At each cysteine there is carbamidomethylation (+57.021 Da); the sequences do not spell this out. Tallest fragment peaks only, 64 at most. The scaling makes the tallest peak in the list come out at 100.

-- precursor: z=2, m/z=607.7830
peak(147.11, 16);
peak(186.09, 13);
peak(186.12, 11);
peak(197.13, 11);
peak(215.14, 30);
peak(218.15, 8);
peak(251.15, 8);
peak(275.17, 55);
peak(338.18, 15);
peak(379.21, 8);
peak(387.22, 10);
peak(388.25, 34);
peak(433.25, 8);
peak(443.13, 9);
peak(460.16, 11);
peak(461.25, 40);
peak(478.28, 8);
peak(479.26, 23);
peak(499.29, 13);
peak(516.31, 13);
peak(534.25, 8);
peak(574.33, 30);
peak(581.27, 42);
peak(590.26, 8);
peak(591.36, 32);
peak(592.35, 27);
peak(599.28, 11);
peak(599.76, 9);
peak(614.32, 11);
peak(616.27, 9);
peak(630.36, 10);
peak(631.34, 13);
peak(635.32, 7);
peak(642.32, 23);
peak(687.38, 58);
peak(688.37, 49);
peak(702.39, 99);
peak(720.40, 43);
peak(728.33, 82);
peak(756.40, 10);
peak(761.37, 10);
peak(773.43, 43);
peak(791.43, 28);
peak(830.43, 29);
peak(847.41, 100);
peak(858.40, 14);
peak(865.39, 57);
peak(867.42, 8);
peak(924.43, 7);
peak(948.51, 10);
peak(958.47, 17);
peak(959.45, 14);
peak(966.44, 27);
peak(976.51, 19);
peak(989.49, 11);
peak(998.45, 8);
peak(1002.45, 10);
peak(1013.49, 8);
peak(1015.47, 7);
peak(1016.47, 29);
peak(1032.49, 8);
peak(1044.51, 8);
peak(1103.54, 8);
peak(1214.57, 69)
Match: FTTHFGYEGR [99%]
Formula: C56H75N15O16
Calculated mass: 1213.5516 Da
Precursor mass error: -0.1 ppm
Matched intensity: 15%
Backbone bonds with an ion: 5 of 9
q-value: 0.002
Precursor neutral mass: 1213.551 Da
Peak labels:
  534.25 y9^2+
  581.27 y5
  728.33 y6
  865.39 y7
  966.44 y8
Another precursor seems to contribute: EIVHLQAGQCGNQIGAK [z=3] - y1 147.11, y2 218.15, y3 275.17, y4 388.25, b4 479.26, y5 516.31, b5 592.35, y6 630.36, y7 687.38, b6 720.40, b7 791.43, y10 1032.49

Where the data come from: The sample: organism: Cuerna striata; material: spermatostyles (pooled from several males); extract: SDS-PAGE gel slice, in-gel tryptic digest; fraction: gel slice 3. Protease used: trypsin. Instrument | Orbitrap Fusion Lumos.